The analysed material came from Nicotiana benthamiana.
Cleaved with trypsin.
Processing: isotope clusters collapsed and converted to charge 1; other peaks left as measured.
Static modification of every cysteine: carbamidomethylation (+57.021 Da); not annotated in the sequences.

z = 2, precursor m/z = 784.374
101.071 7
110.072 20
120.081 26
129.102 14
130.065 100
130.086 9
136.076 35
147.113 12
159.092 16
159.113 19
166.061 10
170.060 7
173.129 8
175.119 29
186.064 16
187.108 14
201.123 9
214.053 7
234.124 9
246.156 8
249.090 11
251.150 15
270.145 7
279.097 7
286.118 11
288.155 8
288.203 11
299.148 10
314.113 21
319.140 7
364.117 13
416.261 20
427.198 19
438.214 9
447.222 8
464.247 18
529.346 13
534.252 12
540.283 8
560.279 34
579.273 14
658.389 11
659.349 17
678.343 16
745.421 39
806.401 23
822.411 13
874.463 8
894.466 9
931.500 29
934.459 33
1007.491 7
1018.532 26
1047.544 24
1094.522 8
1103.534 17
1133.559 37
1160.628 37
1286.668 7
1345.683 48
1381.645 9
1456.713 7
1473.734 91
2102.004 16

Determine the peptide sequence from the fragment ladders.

Precursor (2+) at m/z 784.374: neutral mass 1566.733 Da.

y-ion series, C-terminus onward, starting at 19.018 (water plus a proton):
y1 175.119: +156.101 = R
y2 288.203: +113.084 = L/I
y3 416.261: +128.058 = Q
y4 529.346: +113.085 = L/I
y5 658.389: +129.043 = E
y6 745.421: +87.032 = S
y7 931.500: +186.079 = W
y8 1018.532: +87.032 = S
y9 1133.559: +115.027 = D
y11 1381.645: +248.086 = a mass that would fit M(+15.99) + T
Mass difference, last y ion to MH+: 186.10 = a mass that would fit W, or S + V

From the N-terminus, the b series, with one proton (1.007) as its origin:
b2 187.108: +186.101 = a mass that would fit S + V
b3 288.155: +101.047 = T

b 288.155 plus y 1133.559 differs from the neutral mass plus two protons by 147.03 = M(+15.99)

Putting the steps together: <gap 186.101>TM[Oxidation]DSWSELQLR. This is not a full sequence. Any L could be I.

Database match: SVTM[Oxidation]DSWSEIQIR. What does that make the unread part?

SV accounts for the 186.101 gap (calc. 186.100).
Calculated mass 1566.735 Da; observed 1566.733 Da.

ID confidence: 99%
Ion assignments:
m/z 101.071: imm. Q
m/z 159.092: imm. W
m/z 159.113: a_2
m/z 175.119: y_1
m/z 187.108: b_2
m/z 270.145: b_3-H2O
m/z 288.155: b_3
m/z 288.203: y_2
m/z 364.117: int. TM[Oxidation]D
m/z 416.261: y_3
m/z 529.346: y_4
m/z 658.389: y_5
m/z 745.421: y_6
m/z 931.500: y_7
m/z 1018.532: y_8
m/z 1133.559: y_9
m/z 1381.645: y_11